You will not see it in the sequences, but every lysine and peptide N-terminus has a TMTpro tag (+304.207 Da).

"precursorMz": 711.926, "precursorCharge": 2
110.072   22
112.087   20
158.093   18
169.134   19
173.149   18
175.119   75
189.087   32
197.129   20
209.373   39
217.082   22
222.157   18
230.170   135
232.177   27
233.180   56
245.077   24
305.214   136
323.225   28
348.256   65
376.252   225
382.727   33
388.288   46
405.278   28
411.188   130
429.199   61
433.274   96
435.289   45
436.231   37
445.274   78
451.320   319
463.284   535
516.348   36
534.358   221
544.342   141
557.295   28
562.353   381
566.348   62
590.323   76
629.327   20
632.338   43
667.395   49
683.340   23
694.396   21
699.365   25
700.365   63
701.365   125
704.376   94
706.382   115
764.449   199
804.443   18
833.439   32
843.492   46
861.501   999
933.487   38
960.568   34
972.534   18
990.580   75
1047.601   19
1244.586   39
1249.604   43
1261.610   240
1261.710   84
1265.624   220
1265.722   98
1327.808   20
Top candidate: ASVPPTDK (confident, 99%)
Modifications: only the fixed ones; Matched intensity: 62%; Bonds covered: 7 of 7; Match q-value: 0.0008; Protein: Prefoldin subunit 3 (VBP1, P61758); Protein's organism: Homo sapiens
Matched peaks:
169.134,int VP-CO
189.087,int TD-CO
197.129,int VP
217.082,int TD
305.214,intact tag
348.256,a1
376.252,b1
382.727,y4²⁺
411.188,int PPTD
435.289,a2
445.274,b2-H2O
451.320,y1
463.284,b2
534.358,a3
544.342,b3-H2O
562.353,b3
566.348,y2
667.395,y3
764.449,y4
843.492,y5-H2O
861.501,y5
960.568,y6
972.534,b7
1047.601,y7

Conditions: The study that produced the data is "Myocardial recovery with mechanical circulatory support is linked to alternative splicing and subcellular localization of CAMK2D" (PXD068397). organism=Homo sapiens. The digestion used trypsin. The measurements were made on Q Exactive HF-X. The peak lists were processed by MaxQuant, which moves fragments of known charge to their 1+ m/z.